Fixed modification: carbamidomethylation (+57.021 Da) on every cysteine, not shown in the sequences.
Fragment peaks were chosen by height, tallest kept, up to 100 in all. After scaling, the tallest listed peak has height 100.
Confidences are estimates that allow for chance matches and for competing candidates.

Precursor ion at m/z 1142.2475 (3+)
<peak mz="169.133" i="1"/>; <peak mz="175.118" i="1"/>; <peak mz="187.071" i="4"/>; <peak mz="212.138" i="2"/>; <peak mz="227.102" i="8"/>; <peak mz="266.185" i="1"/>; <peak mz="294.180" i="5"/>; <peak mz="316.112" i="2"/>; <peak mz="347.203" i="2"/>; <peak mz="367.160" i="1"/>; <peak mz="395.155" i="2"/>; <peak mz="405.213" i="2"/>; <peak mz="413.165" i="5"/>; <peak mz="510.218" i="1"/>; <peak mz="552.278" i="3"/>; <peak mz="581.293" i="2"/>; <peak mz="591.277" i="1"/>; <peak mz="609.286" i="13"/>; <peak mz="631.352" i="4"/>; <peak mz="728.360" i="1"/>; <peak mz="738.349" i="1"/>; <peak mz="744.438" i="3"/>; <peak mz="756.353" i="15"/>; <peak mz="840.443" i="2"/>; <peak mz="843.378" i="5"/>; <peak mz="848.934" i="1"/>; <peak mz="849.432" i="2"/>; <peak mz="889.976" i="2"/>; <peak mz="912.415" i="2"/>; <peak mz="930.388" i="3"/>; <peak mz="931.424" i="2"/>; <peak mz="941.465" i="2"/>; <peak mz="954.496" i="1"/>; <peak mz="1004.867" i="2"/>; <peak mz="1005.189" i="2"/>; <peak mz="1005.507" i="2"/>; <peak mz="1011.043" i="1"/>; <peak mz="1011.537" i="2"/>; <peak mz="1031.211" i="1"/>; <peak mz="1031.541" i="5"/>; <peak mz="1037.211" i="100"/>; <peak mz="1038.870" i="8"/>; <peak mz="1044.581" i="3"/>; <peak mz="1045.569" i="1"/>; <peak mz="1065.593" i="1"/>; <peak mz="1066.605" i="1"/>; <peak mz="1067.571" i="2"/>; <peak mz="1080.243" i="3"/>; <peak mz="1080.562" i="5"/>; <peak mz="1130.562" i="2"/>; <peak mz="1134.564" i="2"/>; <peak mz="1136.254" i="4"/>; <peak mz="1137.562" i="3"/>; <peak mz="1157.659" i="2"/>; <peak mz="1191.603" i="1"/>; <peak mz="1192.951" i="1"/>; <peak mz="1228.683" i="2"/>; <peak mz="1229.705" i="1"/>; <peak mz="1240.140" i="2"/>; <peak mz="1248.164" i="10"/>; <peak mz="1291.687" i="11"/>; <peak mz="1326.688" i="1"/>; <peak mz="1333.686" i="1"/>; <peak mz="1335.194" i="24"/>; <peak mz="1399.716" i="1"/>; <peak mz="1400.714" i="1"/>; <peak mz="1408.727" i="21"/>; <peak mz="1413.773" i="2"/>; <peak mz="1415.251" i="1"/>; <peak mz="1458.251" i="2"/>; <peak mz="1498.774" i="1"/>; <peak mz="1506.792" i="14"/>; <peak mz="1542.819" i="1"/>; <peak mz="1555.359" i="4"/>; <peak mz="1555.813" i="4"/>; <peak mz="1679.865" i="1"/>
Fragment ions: y1 = 175.118, y3 = 347.203, y6 = 631.352, y7 = 744.438, y10 = 1044.581, y11 = 1157.659, y12 = 1228.683, y14 = 1413.773, y15 = 1542.819, y16 = 1679.865, y16²⁺ = 840.443, y17²⁺ = 889.976, y18²⁺ = 954.496, y19²⁺ = 1011.043, y20²⁺ = 1067.571, y23²⁺ = 1248.164, y24²⁺ = 1291.687, y25²⁺ = 1335.194, y26²⁺ = 1408.727, y27²⁺ = 1458.251, y28²⁺ = 1506.792, y29³⁺ = 1037.211, b2 = 187.071, b3 = 316.112, b4 = 413.165, b5 = 510.218, b6 = 609.286, b7 = 756.353, b8 = 843.378, y25-NH3²⁺ = 1326.688, y26-H2O²⁺ = 1399.716, b4-H2O = 395.155, b6-H2O = 591.277, b7-H2O = 738.349, b9-H2O = 912.415, a6 = 581.293, a7 = 728.360, precursor-H2O³⁺ = 1136.254, int(EP) = 227.102, int(PPV) = 294.180, y19²⁺ M+1 = 1011.537
ID: ADEPPVFSSPTYLLEVHENAALNSVIGQVTAR (confident)
Formula: C152H238N40O50
Precursor error: -3.0 ppm
Matched intensity: 80%
Bonds covered: 22 of 31
Source protein: Cadherin-8 (CDH8, P55286)
Position in protein: 385-416
Species: Homo sapiens
Measured neutral mass: 3423.721 Da
Order taken from the database: A1-D2, P10-Y12, N19-A20, N23-V25, G27-V29, T30-A31

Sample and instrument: Species of origin: Homo sapiens. Fragmentation was carried out by HCD.